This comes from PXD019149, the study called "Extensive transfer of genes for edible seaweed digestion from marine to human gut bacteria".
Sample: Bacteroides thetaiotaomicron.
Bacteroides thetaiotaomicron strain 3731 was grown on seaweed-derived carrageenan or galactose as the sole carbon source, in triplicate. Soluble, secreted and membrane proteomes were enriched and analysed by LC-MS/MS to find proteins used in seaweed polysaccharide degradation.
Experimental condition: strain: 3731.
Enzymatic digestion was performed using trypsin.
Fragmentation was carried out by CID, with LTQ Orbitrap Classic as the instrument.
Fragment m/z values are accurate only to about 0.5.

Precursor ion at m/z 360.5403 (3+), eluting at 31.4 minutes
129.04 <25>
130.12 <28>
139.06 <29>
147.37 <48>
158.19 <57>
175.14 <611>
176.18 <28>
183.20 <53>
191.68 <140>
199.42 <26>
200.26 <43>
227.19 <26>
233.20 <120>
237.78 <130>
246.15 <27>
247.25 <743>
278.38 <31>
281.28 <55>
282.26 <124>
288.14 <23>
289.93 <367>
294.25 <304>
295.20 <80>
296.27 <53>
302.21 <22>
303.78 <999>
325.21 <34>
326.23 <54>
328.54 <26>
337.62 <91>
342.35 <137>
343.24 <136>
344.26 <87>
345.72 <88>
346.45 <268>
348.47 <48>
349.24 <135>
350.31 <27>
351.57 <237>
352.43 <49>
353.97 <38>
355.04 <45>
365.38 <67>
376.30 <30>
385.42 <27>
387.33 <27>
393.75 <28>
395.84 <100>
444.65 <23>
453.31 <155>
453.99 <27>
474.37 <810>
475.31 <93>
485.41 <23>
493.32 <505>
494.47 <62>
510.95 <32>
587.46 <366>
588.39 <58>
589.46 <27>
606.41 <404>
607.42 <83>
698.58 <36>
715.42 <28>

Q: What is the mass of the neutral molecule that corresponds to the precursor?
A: Mass (neutral) 1078.599 Da, computed as (m/z − 1.00728) × 3.

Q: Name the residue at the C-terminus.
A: The residue is arginine (R).

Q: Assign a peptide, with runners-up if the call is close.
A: RHAQLLADR [0.99]

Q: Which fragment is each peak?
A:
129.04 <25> ?
130.12 <28> ?
139.06 <29> ?
147.37 <48> ?
158.19 <57> y1-NH3
175.14 <611> y1
176.18 <28> ?
183.20 <53> ?
191.68 <140> ?
199.42 <26> ?
200.26 <43> ?
227.19 <26> ?
233.20 <120> ?
237.78 <130> y4 2+
246.15 <27> ?
247.25 <743> b4 2+
278.38 <31> ?
281.28 <55> ?
282.26 <124> ?
288.14 <23> ?
289.93 <367> ?
294.25 <304> b2 or y5 2+
295.20 <80> ?
296.27 <53> ?
302.21 <22> ?
303.78 <999> b5 2+
325.21 <34> ?
326.23 <54> ?
328.54 <26> ?
337.62 <91> ?
342.35 <137> ?
343.24 <136> ?
344.26 <87> ?
345.72 <88> ?
346.45 <268> ?
348.47 <48> ?
349.24 <135> y6-H2O 2+
350.31 <27> ?
351.57 <237> ?
352.43 <49> ?
353.97 <38> ?
355.04 <45> ?
365.38 <67> b3
376.30 <30> ?
385.42 <27> ?
387.33 <27> ?
393.75 <28> y7 2+
395.84 <100> b7 2+
444.65 <23> ?
453.31 <155> b8 2+ or y8-H2O 2+
453.99 <27> ?
474.37 <810> y4
475.31 <93> ?
485.41 <23> ?
493.32 <505> b4
494.47 <62> b4 isotope
510.95 <32> ?
587.46 <366> y5
588.39 <58> ?
589.46 <27> ?
606.41 <404> b5
607.42 <83> b5 isotope
698.58 <36> ?
715.42 <28> y6